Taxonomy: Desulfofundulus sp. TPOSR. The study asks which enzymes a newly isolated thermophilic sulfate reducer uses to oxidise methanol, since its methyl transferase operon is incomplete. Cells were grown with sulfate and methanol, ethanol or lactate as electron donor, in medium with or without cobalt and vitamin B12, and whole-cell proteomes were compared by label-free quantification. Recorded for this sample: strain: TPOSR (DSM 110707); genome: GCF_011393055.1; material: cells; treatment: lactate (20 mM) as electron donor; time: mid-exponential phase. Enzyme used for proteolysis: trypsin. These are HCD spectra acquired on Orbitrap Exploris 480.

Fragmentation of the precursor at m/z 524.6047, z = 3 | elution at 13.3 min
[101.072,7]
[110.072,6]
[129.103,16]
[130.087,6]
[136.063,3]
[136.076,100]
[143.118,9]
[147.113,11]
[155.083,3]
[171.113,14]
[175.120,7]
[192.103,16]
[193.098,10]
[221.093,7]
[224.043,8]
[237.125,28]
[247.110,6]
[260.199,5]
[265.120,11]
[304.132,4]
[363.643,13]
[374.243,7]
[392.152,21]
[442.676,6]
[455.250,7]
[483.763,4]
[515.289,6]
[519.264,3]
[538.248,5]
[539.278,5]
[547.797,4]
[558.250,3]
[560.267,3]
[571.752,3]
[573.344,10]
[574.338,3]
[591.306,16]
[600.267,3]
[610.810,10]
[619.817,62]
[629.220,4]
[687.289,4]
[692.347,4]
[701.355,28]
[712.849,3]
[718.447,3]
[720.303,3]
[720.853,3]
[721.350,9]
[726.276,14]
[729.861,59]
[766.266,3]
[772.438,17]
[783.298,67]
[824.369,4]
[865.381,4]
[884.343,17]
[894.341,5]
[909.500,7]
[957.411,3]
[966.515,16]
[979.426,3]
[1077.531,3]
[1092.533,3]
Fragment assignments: 101.072 [Imm-Q]; 110.072 [Imm-H]; 129.103 [y1-H2O+]; 130.087 [y1-NH3+]; 136.076 [Imm-Y]; 143.118 [a2+]; 147.113 [y1+]; 171.113 [b2+]; 193.098 [internal GY-CO]; 221.093 [internal GY]; 260.199 [y2+]; 374.243 [y3+]; 455.250 [y8++]; 483.763 [y9++]; 539.278 [y10-NH3++]; 547.797 [y10++]; 573.344 [y5+]; 591.306 [y11++]; 610.810 [y12-H2O++]; 619.817 [y12++]; 692.347 [y13-H2O++]; 701.355 [y13++]; 720.853 [y14-H2O++]; 721.350 [y14-NH3++]; 729.861 [y14++]; 772.438 [y7+]; 909.500 [y8+]; 966.515 [y9+]; 1077.531 [y10-NH3+]
Likeliest peptide: LGYGSQGHAQAQNLK - 80%; alternatively IGYGSQGHAQAQNLK - 20%
These differ only by I and L, which have the same mass.